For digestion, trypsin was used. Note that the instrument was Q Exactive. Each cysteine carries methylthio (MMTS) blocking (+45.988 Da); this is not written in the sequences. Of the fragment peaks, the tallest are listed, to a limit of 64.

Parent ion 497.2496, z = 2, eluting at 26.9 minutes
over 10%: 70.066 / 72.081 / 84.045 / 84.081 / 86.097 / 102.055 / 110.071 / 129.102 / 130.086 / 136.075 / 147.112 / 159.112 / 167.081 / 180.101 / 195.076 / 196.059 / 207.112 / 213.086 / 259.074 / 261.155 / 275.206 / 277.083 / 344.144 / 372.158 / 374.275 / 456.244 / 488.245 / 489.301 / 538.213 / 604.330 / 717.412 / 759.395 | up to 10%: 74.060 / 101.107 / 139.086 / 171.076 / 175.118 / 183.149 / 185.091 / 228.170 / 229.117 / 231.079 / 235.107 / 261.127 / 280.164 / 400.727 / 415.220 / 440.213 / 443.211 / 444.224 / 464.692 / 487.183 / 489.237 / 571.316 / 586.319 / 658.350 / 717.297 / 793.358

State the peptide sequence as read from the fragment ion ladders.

Precursor: m/z 497.2496; charge: 2+; neutral mass: 992.485 Da.

y series, C-terminal end first, starting from the mass of water plus a proton (19.018):
y1 147.112: +128.094 = K
y2 275.206: +128.094 = K
y3 374.275: +99.069 = V
y4 489.301: +115.026 = D
y5 604.330: +115.029 = D
y6 717.412: +113.082 = L/I
MH+ - last y ion: 276.08 = a gap that may be E + M(+15.99) (this step gives no order)

Reading, N- to C-terminus: [276.08 Da]LDDVKK (unresolved stretches are given as masses). L = Leu or Ile.

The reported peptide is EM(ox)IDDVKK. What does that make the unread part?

Gap 276.08 -> EM(ox) (276.078)
Peptide mass: 992.485 Da (calculated).

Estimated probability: 0.99
Ion assignments: 147.11 [y1]; 275.21 [y2]; 374.28 [y3]; 489.30 [y4]; 604.33 [y5]; 717.41 [y6]; 277.08 [b2]; 129.10 [y1-H2O]; 130.09 [y1-NH3]; 586.32 [y5-H2O]; 213.09 [b2-CH4SO]; 259.07 [b2-H2O]; 372.16 [b3-H2O]; 487.18 [b4-H2O]; 102.06 [a1]; 488.25 [parent-H2O^2]; 228.17 [int(VK)]; 229.12 [int(ID)]; 261.13 [int(M(ox)I)]; 344.14 [int(IDD)]; 443.21 [int(IDDV)]; 72.08 [imm(V)]; 84.05 [imm(E-H2O)]; 84.08 [imm(K-NH3)]; 86.10 [imm(L/I)]; 101.11 [imm(K)]